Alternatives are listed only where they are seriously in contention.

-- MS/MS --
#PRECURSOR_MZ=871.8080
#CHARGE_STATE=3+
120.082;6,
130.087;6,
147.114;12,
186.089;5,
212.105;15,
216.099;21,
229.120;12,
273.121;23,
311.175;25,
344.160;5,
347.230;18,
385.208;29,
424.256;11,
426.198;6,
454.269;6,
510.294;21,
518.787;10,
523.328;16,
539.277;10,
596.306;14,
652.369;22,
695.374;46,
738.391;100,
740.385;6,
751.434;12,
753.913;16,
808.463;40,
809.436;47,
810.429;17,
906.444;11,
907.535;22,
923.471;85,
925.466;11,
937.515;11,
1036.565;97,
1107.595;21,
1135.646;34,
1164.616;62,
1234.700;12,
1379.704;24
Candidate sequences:
- VGLDPNVLVEVVSQGAINAPMYSLK (0.99)
Modifications: none | Precursor mass error: +5.3 ppm | Explained intensity: 90% | Cleavages seen: 17 of 24 | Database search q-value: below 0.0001 | Precursor neutral mass: 2612.402 Da | Stretches of unproven order: V1-D4, P5-N6, S13-Q14, P20-M21, S23-L24
Peak assignments: 147.114 = y1 +K | 347.230 = y3 +SL | 510.294 = y4 +Y | 738.391 = y6 +PM | 809.436 = y7 +A | 923.471 = y8 +N | 518.787 = y9++ +I | 1107.595 = y10 +A | 1164.616 = y11 +G | 1379.704 = y13 +SQ | 385.208 = b4 | 596.306 = b6 +PN | 695.374 = b7 +V | 808.463 = b8 +L | 907.535 = b9 +V | 1036.565 = b10 +E | 1135.646 = b11 +V | 1234.700 = b12 +V | 130.087 = y1-NH3 | 906.444 = y8-NH3 | 186.089 = internal-QG | 212.105 = internal-PN | 216.099 = internal-SQ | 229.120 = internal-LD | 273.121 = internal-SQG | 311.175 = internal-PNV | 344.160 = internal-SQGA | 424.256 = internal-PNVL | 426.198 = internal-DPNV | 523.328 = internal-PNVLV | 652.369 = internal-PNVLVE

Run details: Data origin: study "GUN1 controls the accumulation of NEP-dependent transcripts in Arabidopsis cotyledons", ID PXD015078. The sample was taken from Arabidopsis thaliana. Recorded for this sample: strain: Col-0; genotype: wild type; material: seedlings (cotyledons); treatment: lincomycin; time: 6 days after sowing; extract: soluble protein fraction. Protein digestion was performed with trypsin. Analysis was carried out on Q Exactive.